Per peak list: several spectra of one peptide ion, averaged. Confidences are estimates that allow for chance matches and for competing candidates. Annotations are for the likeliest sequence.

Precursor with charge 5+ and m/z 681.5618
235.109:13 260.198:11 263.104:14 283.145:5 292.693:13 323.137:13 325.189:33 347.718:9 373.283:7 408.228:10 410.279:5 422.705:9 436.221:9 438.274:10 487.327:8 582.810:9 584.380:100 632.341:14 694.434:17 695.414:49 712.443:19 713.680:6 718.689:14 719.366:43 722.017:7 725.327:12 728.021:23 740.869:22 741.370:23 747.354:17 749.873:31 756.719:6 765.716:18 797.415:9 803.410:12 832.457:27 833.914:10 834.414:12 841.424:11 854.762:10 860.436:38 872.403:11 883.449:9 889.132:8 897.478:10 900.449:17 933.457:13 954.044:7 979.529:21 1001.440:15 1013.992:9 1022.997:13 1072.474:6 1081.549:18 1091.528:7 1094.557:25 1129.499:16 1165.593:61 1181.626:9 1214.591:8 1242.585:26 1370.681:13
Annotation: 584.380 y5, 695.414 y6-NH3, 860.436 b22^3, 325.189 PNL internal, 749.873 b12^2, 1242.585 b10, 728.021 b18^3, 741.370 b12-H2O^2 iso1, 740.869 b12-H2O^2, 712.443 y6, 765.716 b19^3, 1129.499 b9, 1001.440 b7, 1022.997 b17^2, 235.109 FS internal, 292.693 y5^2, 1370.681 b11, 725.327 b5, 803.410 b20^3, 872.403 b6, 841.424 b21^3, 260.198 y2, 438.274 PNLL internal, 1013.992 b17-H2O^2, 1214.591 a10, 487.327 y4, 1091.528 b18^2, 373.283 y3, 1072.474 b8, 283.145 a2
Top hit: YFREEFEAGIKQPFSNTHLINGIQPNLLK, 99%
Calculated mass: 3402.7725 Da
Cleavages seen: 19 of 28
Source protein: NADH-quinone oxidoreductase subunit F (nuoF, P31979)

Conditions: Derived from Escherichia coli. Acquired with HCD fragmentation.